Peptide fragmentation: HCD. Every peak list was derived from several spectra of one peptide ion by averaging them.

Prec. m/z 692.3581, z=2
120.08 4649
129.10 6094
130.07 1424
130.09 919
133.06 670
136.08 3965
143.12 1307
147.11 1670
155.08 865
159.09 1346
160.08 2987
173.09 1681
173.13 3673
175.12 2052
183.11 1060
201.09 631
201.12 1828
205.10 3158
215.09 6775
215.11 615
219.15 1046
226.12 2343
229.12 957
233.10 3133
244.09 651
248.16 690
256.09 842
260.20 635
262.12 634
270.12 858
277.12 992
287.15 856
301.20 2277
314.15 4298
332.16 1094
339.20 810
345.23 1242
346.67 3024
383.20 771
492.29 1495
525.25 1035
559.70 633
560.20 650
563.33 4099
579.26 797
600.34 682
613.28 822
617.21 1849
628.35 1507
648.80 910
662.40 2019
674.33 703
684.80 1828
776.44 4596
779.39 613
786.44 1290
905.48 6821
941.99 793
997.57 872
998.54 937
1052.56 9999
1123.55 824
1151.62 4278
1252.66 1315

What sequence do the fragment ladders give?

Precursor m/z 692.3581 at 2+ works out to 1382.702 Da neutral mass.

Beginning at water plus a proton (19.018), read the y ions from the C-terminus:
y1 175.12: +156.10 = R
y3 345.23: +170.11 = perhaps A + V, or G + L/I (order unknown)
y4 492.29: +147.06 = F
y5 563.33: +71.04 = A
y6 662.40: +99.07 = V
y7 776.44: +114.04 = N
y8 905.48: +129.04 = E
y9 1052.56: +147.08 = F
y10 1151.62: +99.06 = V
y11 1252.66: +101.04 = T
Beyond the last y ion, up to the whole peptide (MH+): 131.05 = M

We read the b series from the N-terminus, starting from a proton (1.007):
b2 233.10: +232.09 = perhaps M + T (order unknown)
b3 332.16: +99.06 = V

What the steps support is MTVFENVAF<gap 170.11>R; they leave the rest open.

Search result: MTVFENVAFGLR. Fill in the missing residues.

170.11 = GL (calculated 170.106)
Its calculated mass is 1382.702 Da, and the precursor gives 1382.702.

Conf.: very high
Annotated peaks:
y1+: 175.12
y3+: 345.23
y4+: 492.29
y5+: 563.33
y6+: 662.40
y7+: 776.44
y8+: 905.48
y9+: 1052.56
y10+: 1151.62
y11+: 1252.66
b2+: 233.10
b3+: 332.16
b2-H2O+: 215.09
b3-H2O+: 314.15
a2+: 205.10
TV-CO internal: 173.13
TV-H2O internal: 183.11
TV internal: 201.12
EN internal: 244.09
FE internal: 277.12
F immonium: 120.08